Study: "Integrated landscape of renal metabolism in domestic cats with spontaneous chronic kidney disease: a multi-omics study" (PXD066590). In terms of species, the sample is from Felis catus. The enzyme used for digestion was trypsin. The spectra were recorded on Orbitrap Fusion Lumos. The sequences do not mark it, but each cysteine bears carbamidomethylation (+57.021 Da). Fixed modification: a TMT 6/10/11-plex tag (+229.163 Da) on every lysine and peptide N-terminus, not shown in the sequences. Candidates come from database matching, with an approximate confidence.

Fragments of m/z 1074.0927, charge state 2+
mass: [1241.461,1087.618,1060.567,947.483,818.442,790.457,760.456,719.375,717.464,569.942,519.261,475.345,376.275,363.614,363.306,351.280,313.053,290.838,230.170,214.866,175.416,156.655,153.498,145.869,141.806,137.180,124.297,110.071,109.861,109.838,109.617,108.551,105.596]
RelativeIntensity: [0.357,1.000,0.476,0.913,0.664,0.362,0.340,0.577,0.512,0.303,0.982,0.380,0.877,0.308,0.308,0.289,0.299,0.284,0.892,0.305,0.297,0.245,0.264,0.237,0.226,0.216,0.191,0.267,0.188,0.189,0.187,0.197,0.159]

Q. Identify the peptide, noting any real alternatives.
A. SSDVTVELPSADLEVK
Confidence: 99%

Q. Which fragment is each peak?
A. {"y1": 376.275, "y2": 475.345, "y4": 717.464, "y8": 1087.618, "b3": 519.261, "b5": 719.375, "b6": 818.442, "b7": 947.483, "b8": 1060.567, "cleaved tag": 230.170}

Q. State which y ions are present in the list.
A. y1, y2, y4 and y8.